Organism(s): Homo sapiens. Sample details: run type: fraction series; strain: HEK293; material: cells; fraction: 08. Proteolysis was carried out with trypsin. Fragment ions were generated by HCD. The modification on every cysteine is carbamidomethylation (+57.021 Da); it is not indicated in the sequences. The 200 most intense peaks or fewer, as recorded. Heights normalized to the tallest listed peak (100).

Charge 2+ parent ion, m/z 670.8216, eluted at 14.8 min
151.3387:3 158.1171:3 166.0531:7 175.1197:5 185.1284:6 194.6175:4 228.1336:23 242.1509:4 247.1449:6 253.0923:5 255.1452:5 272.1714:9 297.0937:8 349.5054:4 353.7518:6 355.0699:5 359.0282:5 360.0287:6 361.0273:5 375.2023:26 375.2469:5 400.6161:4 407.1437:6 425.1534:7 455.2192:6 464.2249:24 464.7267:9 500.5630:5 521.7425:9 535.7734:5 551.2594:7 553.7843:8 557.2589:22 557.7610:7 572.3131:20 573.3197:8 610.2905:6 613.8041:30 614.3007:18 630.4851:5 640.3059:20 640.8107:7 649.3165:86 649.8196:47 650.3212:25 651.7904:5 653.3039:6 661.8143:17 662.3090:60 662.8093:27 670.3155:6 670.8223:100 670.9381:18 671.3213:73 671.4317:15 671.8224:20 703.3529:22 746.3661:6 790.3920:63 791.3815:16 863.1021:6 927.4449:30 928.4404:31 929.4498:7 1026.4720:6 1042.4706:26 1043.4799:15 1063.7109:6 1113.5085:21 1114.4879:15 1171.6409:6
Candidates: {"[Carbamyl]-ALADHSMAQTPR": "near certain"}
PTMs: carbamylation on the N-terminus; Theoretical neutral mass: 1339.6303 Da; Backbone bonds with an ion: 9 of 11; From protein: Signal recognition particle receptor subunit alpha (SRPRA, P08240); Location: 569-580; Precursor neutral mass: 1339.629 Da; Order not fixed by the main ion series: A8-T10
Interpreted peaks: {"175.1197": "y_1+", "185.1284": "int LA", "228.1336": "b_2+", "253.0923": "int DH", "255.1452": "y_2-NH3+", "272.1714": "y_2+", "455.2192": "y_8-H2O++", "464.2249": "y_8++", "464.7267": "y_8++ isotope", "521.7425": "y_9++", "551.2594": "b_5+", "557.2589": "y_10++", "557.7610": "y_10++ isotope", "572.3131": "y_5+", "573.3197": "y_5+ isotope", "613.8041": "y_11++", "614.3007": "y_11++ isotope", "661.8143": "prec-H2O++", "662.3090": "prec-NH3++", "662.8093": "prec-NH3++ isotope", "670.8223": "prec++", "671.3213": "prec++ isotope", "671.8224": "prec++ 2nd isotope", "703.3529": "y_6+", "790.3920": "y_7+", "927.4449": "y_8+", "928.4404": "y_8+ isotope", "929.4498": "y_8+ 2nd isotope", "1042.4706": "y_9+", "1043.4799": "y_9+ isotope", "1113.5085": "y_10+"}